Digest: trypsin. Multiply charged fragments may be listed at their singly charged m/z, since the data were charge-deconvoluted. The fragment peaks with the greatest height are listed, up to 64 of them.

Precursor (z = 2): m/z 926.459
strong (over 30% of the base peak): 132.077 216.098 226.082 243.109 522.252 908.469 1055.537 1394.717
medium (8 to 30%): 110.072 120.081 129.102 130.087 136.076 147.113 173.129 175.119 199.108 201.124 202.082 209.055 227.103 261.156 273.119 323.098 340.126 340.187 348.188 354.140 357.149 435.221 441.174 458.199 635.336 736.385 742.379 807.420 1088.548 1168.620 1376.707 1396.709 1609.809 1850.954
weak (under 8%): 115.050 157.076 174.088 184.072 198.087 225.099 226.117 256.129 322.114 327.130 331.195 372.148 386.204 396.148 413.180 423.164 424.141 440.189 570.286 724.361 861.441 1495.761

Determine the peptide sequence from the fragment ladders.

Taking the precursor at m/z 926.459 with its charge of 2+, we get a neutral mass of 1850.903 Da.

With water plus a proton (19.018) as the starting point, the y ladder from the C-terminus reads:
y1 147.113: +128.095 = K
y2 261.156: +114.043 = N
y3 348.188: +87.032 = S
y4 435.221: +87.033 = S
y5 522.252: +87.031 = S
y6 635.336: +113.084 = L/I
y7 736.385: +101.049 = T
y8 807.420: +71.035 = A
y9 908.469: +101.049 = T
y10 1055.537: +147.068 = F
y11 1168.620: +113.083 = L/I
y13 1394.717: +226.097 = a gap that may be E + P (this step gives no order)
y14 1495.761: +101.044 = T
y15 1609.809: +114.048 = N
From: last y ion; to: whole peptide (MH+); difference: 242.10 = a gap that may be N + Q (this step gives no order)

b series, N-terminal end first, starting from the mass of a proton (1.007):
b2 243.109: +242.102 = a gap that may be N + Q (this step gives no order)
b3 357.149: +114.040 = N
b4 458.199: +101.050 = T

These steps get as far as (242.102 Da)NT(226.097 Da)LFTATLSSSNK, leaving the gaps open. Leu and Ile weigh the same, so both are written L.

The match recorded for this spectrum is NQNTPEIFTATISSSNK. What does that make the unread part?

242.102 Da is NQ, whose residues add up to 242.102.
226.097 Da is PE, whose residues add up to 226.095.
The peptide's calculated mass is 1850.901 Da.

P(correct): 0.99
Peak identities: 120.081 Imm-F | 129.102 y1-H2O | 130.087 y1-NH3 | 147.113 y1 | 173.129 internal-IS-CO | 174.088 internal-SN-CO | 184.072 internal-SN-H2O | 198.087 internal-NT-H2O | 199.108 internal-TP | 201.124 internal-IS | 202.082 internal-SN | 216.098 internal-NT | 225.099 b2-H2O | 226.082 b2-NH3 | 227.103 internal-PE | 243.109 b2 | 261.156 y2 | 340.126 b3-NH3 | 340.187 internal-PEI | 348.188 y3 | 357.149 b3 | 435.221 y4 | 440.189 b4-H2O | 441.174 b4-NH3 | 458.199 b4 | 522.252 y5 | 635.336 y6 | 736.385 y7 | 807.420 y8 | 908.469 y9 | 1055.537 y10 | 1168.620 y11 | 1376.707 y13-H2O | 1394.717 y13 | 1495.761 y14 | 1609.809 y15